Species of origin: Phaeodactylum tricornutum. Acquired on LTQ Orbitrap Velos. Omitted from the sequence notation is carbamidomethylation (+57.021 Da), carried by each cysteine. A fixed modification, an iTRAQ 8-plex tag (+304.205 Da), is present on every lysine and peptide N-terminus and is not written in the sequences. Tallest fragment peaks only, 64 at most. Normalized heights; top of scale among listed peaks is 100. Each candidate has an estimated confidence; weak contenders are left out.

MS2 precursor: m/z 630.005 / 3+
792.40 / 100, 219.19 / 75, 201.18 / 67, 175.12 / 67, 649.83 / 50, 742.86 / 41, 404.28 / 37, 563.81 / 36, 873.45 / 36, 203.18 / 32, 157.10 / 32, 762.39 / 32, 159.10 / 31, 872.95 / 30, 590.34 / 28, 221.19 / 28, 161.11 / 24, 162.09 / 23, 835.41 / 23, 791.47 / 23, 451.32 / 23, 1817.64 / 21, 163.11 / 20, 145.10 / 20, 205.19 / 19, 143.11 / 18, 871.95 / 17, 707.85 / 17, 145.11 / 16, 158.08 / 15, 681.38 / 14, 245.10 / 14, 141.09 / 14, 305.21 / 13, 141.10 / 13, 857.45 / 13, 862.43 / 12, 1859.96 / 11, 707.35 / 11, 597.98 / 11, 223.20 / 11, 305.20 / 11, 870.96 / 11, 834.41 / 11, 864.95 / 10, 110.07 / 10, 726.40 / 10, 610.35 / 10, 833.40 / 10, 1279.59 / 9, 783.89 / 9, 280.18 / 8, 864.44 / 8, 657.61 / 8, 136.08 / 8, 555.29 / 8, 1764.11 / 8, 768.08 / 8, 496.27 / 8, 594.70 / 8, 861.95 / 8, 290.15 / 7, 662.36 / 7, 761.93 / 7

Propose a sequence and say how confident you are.
VADGDQEKFDR (prob. 0.99)

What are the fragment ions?
175.12: y1
290.15: y2
305.21: tag ion
404.28: b1
555.29: y6-NH3 2+
563.81: y6 2+
590.34: b3
649.83: y8 2+
707.35: y9 2+
707.85: y9 2+ M+1
726.40: b8 2+
742.86: y10 2+
762.39: b5
857.45: b10 2+

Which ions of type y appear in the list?
y1, y2, y6, y8, y9 and y10.

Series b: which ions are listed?
b1, b3, b5, b8 and b10.

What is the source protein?
Fucoxanthin-chlorophyll a-c binding protein B, chloroplastic (FCPB, Q08585), residues 52 to 62; number of other genes with the same peptide: 4.